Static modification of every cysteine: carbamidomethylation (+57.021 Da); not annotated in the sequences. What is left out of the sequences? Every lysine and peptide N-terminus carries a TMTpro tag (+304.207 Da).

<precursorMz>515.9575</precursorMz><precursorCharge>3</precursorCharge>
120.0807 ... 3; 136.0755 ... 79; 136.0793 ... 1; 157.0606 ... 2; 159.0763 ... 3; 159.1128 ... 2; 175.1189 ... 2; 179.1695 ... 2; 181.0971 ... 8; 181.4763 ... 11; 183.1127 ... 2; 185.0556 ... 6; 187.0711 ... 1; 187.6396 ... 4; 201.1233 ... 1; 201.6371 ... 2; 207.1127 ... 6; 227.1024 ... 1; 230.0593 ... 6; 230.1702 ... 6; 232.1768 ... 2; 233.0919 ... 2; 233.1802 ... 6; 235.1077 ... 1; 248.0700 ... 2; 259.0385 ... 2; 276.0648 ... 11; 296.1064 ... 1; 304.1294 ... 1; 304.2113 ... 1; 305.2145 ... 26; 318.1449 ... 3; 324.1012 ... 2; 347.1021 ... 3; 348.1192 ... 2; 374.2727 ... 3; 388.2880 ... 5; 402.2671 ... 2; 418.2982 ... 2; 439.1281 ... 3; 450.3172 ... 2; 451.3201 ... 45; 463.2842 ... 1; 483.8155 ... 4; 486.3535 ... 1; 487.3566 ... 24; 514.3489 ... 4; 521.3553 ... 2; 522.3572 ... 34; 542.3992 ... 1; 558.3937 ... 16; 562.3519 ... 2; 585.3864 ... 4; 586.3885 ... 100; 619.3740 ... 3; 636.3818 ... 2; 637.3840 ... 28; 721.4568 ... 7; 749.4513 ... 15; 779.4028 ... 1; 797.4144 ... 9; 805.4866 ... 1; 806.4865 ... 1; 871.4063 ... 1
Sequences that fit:
#1 PLAYCDAK (high)
PTMs: only the fixed ones
Elemental formula: C57[13C]14H114N12[15N]4O19S
Theoretical neutral mass: 1544.8518 Da
Mass error: -0.7 ppm
Intensity explained: 79%
Cleavages seen: 6 of 7
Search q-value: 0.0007
Peak identities: y1 +K 451.3201; y2 +A 522.3572; y3 +D 637.3840; y4 +C 797.4144; b1 +P 402.2671; b3 +LA 586.3885; b4 +Y 749.4513; y3-18 619.3740; y4-18 779.4028; a1 374.2727; a2 487.3566; a3 558.3937; a4 721.4568; int DA-28 159.0763; int DA 187.0711; int AY-28 207.1127; int AY 235.1077; int CD-28 248.0700; int CD 276.0648; int YC-28 296.1064; int YC 324.1012; int CDA 347.1021; int YCD 439.1281; imm. Y 136.0755; tag ion 305.2145

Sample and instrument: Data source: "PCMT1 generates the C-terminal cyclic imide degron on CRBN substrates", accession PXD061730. The study's record names Homo sapiens and Mus musculus. Conditions of this sample: run type: fraction series; material: hippocampus; tmt channels: wild type and Crbn knockout mice (4 each); fraction: 14. The enzyme used for digestion was trypsin. Instrument used: Orbitrap Eclipse. Fragmentation used: HCD.